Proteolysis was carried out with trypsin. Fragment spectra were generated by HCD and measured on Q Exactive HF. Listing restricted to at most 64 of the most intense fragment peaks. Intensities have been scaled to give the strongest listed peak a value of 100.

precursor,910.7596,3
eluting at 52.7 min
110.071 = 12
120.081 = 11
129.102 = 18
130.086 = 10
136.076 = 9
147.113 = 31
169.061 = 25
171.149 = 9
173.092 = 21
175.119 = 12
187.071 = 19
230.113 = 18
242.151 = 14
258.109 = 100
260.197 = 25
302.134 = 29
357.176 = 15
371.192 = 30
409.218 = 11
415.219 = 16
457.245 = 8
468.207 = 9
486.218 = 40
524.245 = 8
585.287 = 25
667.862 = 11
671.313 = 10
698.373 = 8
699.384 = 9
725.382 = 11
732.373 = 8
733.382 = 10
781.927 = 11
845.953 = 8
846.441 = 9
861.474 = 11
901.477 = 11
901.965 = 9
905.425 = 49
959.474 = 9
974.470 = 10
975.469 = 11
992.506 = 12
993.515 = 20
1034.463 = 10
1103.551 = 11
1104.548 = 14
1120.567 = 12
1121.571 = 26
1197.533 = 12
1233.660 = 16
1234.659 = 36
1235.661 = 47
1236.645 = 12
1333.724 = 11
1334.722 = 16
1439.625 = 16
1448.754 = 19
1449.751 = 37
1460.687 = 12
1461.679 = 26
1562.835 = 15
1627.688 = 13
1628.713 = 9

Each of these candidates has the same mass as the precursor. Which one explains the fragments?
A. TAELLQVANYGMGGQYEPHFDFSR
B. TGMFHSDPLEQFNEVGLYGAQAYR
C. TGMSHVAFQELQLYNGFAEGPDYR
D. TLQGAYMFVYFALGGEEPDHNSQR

(A)

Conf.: high, 99%
Identified fragments: 110.071 imm. H, 120.081 imm. F, 136.076 imm. Y, 173.092 b2, 175.119 y1, 302.134 b3, 409.218 y3, 415.219 b4, 524.245 y4, 671.313 y5, 905.425 y7, 1034.463 y8, 1103.551 b10, 1104.548 b10 13C, 1197.533 y9, 1439.625 y12, 1627.688 y14